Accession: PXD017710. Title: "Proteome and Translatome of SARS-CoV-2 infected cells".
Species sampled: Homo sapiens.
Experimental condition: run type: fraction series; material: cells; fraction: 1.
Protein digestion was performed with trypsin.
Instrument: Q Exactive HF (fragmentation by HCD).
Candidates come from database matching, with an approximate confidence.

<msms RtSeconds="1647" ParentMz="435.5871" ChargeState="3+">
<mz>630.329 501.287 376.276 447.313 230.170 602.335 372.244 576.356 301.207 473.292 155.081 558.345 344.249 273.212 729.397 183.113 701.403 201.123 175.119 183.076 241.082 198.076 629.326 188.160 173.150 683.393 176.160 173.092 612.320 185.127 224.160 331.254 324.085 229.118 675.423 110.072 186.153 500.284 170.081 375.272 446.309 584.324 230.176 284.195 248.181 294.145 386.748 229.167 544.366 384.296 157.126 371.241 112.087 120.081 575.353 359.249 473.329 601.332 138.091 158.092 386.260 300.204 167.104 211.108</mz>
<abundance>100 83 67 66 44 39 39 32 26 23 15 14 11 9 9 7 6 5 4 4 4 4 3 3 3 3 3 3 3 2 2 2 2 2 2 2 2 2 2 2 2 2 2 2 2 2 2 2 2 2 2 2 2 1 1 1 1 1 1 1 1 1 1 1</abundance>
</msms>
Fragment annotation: 376.28 = y1 +K(+229.16); 447.31 = y2 +A; 224.16 = y2²⁺; 576.36 = y3 +E; 675.42 = y4 +V; 301.21 = b1 +(+229.16)-A; 372.24 = b2 +A; 501.29 = b3 +E; 630.33 = b4 +E; 729.40 = b5 +V; 359.25 = y1-NH3; 558.35 = y3-H2O; 612.32 = b4-H2O; 273.21 = a1; 344.25 = a2; 473.29 = a3; 602.34 = a4; 701.40 = a5; 201.12 = int EV-CO; 211.11 = int EV-H2O; 229.12 = int EV; 230.17 = cleaved tag
Putative peptide: (+229.16)-AAEEVEAK(+229.16)
Confidence: 0.99
Runners-up: n/a
Modified residues: a TMT 6/10/11-plex tag on the N-terminus and a TMT 6/10/11-plex tag on K8
Calculated monoisotopic mass: 1303.7389 Da
Precursor mass error: +0.4 ppm
Cleavages seen: 7 of 7
Observed mass: 1303.739 Da
Stretches of unproven order: none